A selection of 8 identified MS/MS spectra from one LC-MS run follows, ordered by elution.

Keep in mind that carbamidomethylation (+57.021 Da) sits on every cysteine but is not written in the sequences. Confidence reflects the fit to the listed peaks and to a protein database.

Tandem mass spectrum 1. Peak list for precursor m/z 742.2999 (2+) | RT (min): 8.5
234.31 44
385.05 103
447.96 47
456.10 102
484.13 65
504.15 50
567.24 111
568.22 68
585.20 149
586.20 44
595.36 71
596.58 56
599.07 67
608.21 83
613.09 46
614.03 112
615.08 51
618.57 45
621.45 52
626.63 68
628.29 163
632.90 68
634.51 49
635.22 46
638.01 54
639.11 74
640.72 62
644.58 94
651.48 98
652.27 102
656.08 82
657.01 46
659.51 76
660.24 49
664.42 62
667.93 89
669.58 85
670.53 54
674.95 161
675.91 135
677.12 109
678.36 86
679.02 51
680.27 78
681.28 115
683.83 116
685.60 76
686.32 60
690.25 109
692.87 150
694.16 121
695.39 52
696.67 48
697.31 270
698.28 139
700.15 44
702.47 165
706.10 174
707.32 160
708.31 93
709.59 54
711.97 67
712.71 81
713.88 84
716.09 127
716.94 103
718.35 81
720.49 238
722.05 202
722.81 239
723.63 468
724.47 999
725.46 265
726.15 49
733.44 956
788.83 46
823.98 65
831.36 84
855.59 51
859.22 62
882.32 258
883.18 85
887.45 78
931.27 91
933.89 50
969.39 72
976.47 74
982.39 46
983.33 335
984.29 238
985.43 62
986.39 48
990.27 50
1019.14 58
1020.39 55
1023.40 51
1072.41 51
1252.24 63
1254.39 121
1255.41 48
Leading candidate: QTGDVTCNCTDGR [99%]
Calculated mass: 1482.5827 Da
Share of listed intensity explained: 24%
Backbone bonds with an ion: 5 of 12
Source protein: Prolow-density lipoprotein receptor-related protein 1 (Lrp1, Q91ZX7)
Position in protein: 4358-4370
Taxon: Mus musculus
Order not fixed by the main ion series: Q1-T2, G3-V5, C9-R13
Identified fragments: b4-NH3 (385.05) | b5-NH3 (484.13) | b6-NH3 (585.20) | b6-NH3 iso1 (586.20) | y5 (608.21) | y6 (722.05) | precursor-H2O++ (733.44) | b8-NH3 (859.22) | y7 (882.32) | y7 iso1 (883.18) | y8 (983.33) | y8 iso1 (984.29) | y11 (1254.39) | y11 iso1 (1255.41)

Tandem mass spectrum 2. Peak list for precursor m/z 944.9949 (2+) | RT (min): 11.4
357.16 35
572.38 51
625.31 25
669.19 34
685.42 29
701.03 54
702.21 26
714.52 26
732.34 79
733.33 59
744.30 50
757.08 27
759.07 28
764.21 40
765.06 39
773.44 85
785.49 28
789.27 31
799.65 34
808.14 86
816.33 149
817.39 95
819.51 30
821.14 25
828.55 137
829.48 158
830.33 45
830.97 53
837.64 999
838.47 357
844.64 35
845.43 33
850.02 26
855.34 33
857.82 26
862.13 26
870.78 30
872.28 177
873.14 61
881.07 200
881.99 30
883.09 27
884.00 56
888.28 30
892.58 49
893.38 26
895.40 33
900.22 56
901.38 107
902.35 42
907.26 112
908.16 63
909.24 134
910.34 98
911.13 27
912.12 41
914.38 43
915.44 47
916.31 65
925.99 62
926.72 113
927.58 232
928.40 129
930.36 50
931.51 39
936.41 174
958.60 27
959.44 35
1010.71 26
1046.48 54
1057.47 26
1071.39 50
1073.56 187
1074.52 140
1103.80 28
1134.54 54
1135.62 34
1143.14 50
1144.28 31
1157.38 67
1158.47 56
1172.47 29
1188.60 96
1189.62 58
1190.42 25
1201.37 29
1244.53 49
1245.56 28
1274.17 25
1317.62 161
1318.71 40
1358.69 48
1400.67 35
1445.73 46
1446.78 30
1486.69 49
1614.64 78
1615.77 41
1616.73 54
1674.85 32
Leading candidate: SKPMKEDNNLSLQEKK [99%]
Calculated mass: 1887.9724 Da
Share of listed intensity explained: 38%
Backbone bonds with an ion: 11 of 15
Source protein: Ras GTPase-activating-like protein IQGAP1 (Iqgap1, Q9JKF1)
Position in protein: 1441-1456
Taxon: Mus musculus
Order not fixed by the main ion series: P3-M4, L12-E14
Identified fragments: b5 (572.38) | y6 (732.34) | b14++ (808.14) | b7 (816.33) | b7 iso1 (817.39) | y14-H2O++ or y7-NH3 (828.55) | y14++ (837.64) | y7 (845.43) | y15++ (901.38) | b8 (930.36) | y8 (959.44) | y9 (1073.56) | y9 iso1 (1074.52) | y10 (1188.60) | y10 iso1 (1189.62) | b11 (1244.53) | b11 iso1 (1245.56) | y11 (1317.62) | y11 iso1 (1318.71) | y12 (1445.73) | y12 iso1 (1446.78) | b14 (1614.64) | b14 iso1 (1615.77)

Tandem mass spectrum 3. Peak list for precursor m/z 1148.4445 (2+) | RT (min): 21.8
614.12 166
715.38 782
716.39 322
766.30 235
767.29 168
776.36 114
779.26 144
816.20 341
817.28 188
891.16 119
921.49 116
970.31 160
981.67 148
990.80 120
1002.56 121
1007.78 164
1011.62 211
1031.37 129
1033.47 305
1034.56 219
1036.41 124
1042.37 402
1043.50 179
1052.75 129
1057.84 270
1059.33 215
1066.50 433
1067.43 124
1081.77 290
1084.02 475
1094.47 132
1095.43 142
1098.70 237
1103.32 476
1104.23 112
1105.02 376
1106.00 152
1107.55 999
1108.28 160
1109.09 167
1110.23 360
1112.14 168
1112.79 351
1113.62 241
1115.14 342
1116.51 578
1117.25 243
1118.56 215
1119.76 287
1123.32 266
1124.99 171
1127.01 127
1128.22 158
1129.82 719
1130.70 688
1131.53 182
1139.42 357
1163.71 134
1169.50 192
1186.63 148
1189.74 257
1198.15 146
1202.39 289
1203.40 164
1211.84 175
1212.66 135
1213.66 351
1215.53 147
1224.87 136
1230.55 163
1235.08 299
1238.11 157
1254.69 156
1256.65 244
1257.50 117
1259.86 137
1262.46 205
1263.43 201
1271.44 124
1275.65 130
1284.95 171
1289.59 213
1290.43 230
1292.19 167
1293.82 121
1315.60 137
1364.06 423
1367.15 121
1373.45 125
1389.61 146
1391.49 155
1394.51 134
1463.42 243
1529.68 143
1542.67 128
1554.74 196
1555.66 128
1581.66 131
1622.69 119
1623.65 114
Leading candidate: EVKCDM(ox)EVSCPEGYTCCR [90%]
Calculated mass: 2294.8734 Da
Share of listed intensity explained: 15%
Backbone bonds with an ion: 6 of 17
Source protein: Progranulin (Grn, P28798)
Position in protein: 279-296
Taxon: Mus musculus
Order not fixed by the main ion series: V2-M6, E7-V8, P11-E12, G13-R18
Identified fragments: b5-H2O (614.12) | b6 (779.26) | y6 (816.20) | y6 iso1 (817.28) | b7-NH3 (891.16) | y8 (1042.37) | y8 iso1 (1043.50) | y17++ (1084.02) | b9 (1094.47) | precursor-H2O++ (1139.42) | y9 (1202.39) | y9 iso1 (1203.40) | y10 (1289.59) | b12-NH3 (1463.42)

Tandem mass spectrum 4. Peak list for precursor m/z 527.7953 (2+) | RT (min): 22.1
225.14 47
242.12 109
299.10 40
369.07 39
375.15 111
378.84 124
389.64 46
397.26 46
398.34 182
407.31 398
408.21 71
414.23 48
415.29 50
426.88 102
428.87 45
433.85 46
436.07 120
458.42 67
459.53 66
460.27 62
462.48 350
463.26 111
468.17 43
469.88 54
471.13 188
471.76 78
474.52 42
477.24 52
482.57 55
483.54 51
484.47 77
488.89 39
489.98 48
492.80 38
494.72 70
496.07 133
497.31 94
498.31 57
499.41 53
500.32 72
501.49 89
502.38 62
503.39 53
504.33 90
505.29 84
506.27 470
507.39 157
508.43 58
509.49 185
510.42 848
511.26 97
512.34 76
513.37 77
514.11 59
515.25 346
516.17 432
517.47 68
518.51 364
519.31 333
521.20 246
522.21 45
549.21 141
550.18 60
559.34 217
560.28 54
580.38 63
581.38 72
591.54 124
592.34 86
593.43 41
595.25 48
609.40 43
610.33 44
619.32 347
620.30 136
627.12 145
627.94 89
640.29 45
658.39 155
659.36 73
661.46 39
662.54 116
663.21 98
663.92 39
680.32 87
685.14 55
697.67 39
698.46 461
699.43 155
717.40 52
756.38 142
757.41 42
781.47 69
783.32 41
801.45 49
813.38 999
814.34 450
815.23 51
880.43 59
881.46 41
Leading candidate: LQGHLMTVR [99%]
Calculated mass: 1053.5753 Da
Share of listed intensity explained: 36%
Backbone bonds with an ion: 7 of 8
Order not fixed by the main ion series: L1-Q2
Identified fragments: b2-NH3 (225.14) | b2 (242.12) | b3 (299.10) | y3 (375.15) | y6++ (378.84) | y7++ (407.31) | b4 (436.07) | y4 (506.27) | y4 iso1 (507.39) | precursor-H2O++ (518.51) | b5 (549.21) | b5 iso1 (550.18) | y5 (619.32) | y5 iso1 (620.30) | b6-NH3 (663.21) | b6 (680.32) | y6 (756.38) | y6 iso1 (757.41) | b7 (781.47) | y7 (813.38) | y7 iso1 (814.34) | b8 (880.43) | b8 iso1 (881.46)

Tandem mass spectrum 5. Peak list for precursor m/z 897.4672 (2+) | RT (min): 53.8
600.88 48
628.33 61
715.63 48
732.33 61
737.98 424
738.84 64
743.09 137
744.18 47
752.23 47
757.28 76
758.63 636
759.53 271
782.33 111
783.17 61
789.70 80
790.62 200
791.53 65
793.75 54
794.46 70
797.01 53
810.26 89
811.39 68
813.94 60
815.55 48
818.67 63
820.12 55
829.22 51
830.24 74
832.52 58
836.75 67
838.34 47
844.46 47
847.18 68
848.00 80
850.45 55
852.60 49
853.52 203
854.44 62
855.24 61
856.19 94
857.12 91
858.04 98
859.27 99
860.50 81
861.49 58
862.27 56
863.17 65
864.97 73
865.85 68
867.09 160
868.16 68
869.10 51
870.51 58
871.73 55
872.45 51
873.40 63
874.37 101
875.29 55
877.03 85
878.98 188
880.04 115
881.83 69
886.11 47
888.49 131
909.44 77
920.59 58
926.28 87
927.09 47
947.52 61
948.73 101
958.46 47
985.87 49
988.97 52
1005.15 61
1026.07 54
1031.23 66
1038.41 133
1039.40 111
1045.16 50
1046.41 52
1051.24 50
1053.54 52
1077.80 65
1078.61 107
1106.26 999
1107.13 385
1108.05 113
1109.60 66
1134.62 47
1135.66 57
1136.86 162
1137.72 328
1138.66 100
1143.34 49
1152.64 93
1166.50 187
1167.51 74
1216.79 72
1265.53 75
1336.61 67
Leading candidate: TLKDAVKEVQASMMSR [99%]
Calculated mass: 1792.9175 Da
Share of listed intensity explained: 11%
Backbone bonds with an ion: 6 of 15
Source protein: Cytoskeleton-associated protein 4 (Ckap4, Q8BMK4)
Position in protein: 268-283
Taxon: Mus musculus
Order not fixed by the main ion series: T1-L2, K3-D4, A5-V6, Q10-R16
Identified fragments: b6 (628.33) | y14++ (790.62) | y7 (810.26) | precursor-H2O++ (888.49) | y8 (909.44) | y9 (1038.41) | y9 iso1 (1039.40) | y10 (1166.50) | y10 iso1 (1167.51) | y12 (1336.61)

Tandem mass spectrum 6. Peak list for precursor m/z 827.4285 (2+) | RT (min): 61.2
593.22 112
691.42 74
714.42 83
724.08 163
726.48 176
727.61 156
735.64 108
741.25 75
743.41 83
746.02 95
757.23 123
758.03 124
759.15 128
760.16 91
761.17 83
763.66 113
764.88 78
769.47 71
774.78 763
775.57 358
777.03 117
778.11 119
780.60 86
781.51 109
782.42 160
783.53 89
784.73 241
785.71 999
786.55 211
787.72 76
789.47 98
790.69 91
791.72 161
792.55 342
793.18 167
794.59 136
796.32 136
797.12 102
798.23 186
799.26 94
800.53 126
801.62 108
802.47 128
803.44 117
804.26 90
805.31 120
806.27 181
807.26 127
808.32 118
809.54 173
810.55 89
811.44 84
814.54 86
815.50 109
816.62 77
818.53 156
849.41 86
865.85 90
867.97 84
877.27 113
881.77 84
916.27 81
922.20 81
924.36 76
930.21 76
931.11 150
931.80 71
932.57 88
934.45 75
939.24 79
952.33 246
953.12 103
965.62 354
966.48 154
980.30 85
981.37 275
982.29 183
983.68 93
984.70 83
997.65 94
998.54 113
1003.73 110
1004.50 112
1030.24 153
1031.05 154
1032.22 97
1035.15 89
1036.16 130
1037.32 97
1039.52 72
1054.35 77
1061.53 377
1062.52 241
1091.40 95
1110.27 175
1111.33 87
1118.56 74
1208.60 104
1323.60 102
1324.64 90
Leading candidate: TTKDFPDDVVTFIR [90%]
Calculated mass: 1652.8410 Da
Share of listed intensity explained: 10%
Backbone bonds with an ion: 5 of 13
Source protein: Semaphorin-3C (Sema3c, Q62181)
Position in protein: 389-402
Taxon: Mus musculus
Order not fixed by the main ion series: T1-K3, P6-D7, D8-V10, T11-R14
Identified fragments: b5 (593.22) | b7 (805.31) | precursor-H2O++ (818.53) | y7 (849.41) | y9 (1061.53) | y9 iso1 (1062.52) | b10 (1118.56) | y10 (1208.60) | y11 (1323.60) | y11 iso1 (1324.64)

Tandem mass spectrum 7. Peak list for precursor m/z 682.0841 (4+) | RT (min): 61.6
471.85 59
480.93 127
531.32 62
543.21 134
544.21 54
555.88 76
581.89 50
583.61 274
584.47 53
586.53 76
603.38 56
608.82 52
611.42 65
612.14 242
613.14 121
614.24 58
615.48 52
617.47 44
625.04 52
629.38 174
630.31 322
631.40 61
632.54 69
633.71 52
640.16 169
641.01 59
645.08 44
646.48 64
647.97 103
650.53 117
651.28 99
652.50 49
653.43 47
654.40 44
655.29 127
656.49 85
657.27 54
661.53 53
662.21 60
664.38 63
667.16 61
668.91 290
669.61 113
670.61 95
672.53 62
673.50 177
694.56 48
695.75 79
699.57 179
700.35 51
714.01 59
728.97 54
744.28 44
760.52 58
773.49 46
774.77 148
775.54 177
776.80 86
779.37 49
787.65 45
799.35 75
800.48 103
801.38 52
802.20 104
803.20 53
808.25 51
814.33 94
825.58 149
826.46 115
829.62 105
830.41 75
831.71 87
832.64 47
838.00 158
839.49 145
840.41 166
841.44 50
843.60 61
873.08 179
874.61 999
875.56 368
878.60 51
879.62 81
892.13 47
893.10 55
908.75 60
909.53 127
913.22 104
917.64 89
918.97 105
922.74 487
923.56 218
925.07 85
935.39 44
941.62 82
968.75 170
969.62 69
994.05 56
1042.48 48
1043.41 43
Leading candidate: NTAMLVCSTPQFPHGVMDPVPEVAK [90%]
Calculated mass: 2724.3074 Da
Share of listed intensity explained: 19%
Backbone bonds with an ion: 6 of 24
Source protein: Sphingosine-1-phosphate lyase 1 (Sgpl1, Q8R0X7)
Position in protein: 279-303
Taxon: Mus musculus
Order not fixed by the main ion series: N1-L5, P10-V20, P21-K25
Identified fragments: b5 (531.32) | y5 (543.21) | y5 iso1 (544.21) | b6 (630.31) | b6 iso1 (631.40) | y12++ or y18-H2O+++ (640.16) | y16++ (874.61) | y17++ (925.07) | y18++ (968.75)

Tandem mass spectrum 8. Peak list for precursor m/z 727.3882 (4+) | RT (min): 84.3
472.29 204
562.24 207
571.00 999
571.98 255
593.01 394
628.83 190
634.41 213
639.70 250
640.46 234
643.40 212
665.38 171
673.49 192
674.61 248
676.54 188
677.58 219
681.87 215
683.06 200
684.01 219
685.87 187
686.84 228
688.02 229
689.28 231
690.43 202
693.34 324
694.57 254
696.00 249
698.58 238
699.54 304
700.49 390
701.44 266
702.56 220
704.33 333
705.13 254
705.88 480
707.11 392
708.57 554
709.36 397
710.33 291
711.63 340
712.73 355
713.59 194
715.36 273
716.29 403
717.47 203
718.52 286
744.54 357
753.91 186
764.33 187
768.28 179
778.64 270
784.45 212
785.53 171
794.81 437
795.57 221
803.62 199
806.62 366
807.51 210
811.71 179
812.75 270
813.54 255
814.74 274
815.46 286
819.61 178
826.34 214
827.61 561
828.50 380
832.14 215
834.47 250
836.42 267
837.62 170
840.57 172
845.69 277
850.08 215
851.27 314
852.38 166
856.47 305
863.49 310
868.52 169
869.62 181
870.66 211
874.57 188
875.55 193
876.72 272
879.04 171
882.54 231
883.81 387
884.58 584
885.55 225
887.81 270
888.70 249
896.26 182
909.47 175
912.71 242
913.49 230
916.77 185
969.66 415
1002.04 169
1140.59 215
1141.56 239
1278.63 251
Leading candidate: YFLDNLDKLGVPDYIPSQQDILLAR [90%]
Calculated mass: 2905.5226 Da
Share of listed intensity explained: 11%
Backbone bonds with an ion: 5 of 24
Source protein: Guanine nucleotide-binding protein subunit alpha-13 (Gna13, P27601)
Position in protein: 176-200
Taxon: Mus musculus
Order not fixed by the main ion series: Y1-V11, P12-Y14, P16-Q19, D20-I21, L22-R25
Identified fragments: y4 (472.29) | y10++ (571.00) | y6 (700.49) | b14++ (827.61) | b15++ (883.81) | y10 (1140.59) | b11 (1278.63)

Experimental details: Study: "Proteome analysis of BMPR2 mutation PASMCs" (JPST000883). The sample comes from Mus musculus. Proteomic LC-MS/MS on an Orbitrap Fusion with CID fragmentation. The sample: material: pulmonary artery smooth muscle cells; genotype: BMPR2 mutant, PERK conditional knockout; treatment: hypoxia. Digestion protease: trypsin. Note that the instrument was Orbitrap Fusion ETD. Fragment m/z values are accurate only to about 0.5.